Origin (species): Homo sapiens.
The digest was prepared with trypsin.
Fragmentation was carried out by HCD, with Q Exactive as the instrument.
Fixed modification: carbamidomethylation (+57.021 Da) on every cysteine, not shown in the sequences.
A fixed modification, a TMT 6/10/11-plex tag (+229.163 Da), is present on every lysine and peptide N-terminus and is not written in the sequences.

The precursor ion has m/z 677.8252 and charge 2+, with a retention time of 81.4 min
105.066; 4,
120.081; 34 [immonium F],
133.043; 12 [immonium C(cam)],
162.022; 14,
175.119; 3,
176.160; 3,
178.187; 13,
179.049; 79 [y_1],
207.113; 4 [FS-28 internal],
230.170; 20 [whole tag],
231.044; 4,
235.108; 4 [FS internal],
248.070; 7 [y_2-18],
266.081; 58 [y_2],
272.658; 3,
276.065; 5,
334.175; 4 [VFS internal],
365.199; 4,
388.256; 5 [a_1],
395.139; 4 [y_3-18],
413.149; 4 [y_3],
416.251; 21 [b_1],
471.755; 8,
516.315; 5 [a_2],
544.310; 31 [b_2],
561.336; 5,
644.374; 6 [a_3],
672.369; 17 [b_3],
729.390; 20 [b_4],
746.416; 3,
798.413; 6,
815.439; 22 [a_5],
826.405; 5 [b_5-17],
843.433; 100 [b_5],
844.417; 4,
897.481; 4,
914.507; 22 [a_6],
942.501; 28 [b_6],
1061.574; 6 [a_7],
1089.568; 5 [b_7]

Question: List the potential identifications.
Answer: WQQGNVFSC (prob. 99%)

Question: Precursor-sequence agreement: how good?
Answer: The theoretical value, m/z 677.8242, yields a relative error of +1.5 ppm.

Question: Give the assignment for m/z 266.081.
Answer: The peak at m/z 266.081 comes from y_2, that is, the last 2 residues (SC), charge 1+.